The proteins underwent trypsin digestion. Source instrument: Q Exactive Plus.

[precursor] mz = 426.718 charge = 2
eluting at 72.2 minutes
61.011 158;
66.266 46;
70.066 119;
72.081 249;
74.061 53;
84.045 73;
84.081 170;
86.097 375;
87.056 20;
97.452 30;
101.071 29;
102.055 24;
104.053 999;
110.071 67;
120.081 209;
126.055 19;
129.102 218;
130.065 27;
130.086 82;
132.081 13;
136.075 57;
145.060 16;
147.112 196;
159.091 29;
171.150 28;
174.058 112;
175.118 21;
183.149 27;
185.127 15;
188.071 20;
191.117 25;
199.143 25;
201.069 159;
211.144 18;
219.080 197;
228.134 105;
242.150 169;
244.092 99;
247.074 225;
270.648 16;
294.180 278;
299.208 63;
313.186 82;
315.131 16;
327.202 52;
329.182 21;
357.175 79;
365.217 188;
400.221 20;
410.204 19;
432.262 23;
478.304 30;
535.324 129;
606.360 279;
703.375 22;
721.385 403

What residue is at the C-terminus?
Lysine (K)

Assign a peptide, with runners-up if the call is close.
MDAGLAFK - confident, 99%

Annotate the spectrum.
y1 (147.112); y2 (294.180); y3 (365.217); y4 (478.304); y5 (535.324); y6 (606.360); y7 (721.385); b2 (247.074); y1-H2O (129.102); y1-NH3 (130.086); y7-H2O (703.375); a2 (219.080); int LA (185.127); int AGL (242.150); int DAG (244.092); int AGLA (313.186); int DAGL (357.175); immonium K-NH3 (84.081); immonium L/I (86.097); immonium M (104.053); immonium F (120.081)

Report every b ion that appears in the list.
b2.

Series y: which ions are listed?
y1, y2, y3, y4, y5, y6 and y7.

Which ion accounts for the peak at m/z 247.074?
You are looking at b2 at m/z 247.074, which corresponds to the first 2 residues (MD), charge 1+.

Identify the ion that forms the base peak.
For m/z 104.053, the assignment is immonium M: the immonium ion of methionine.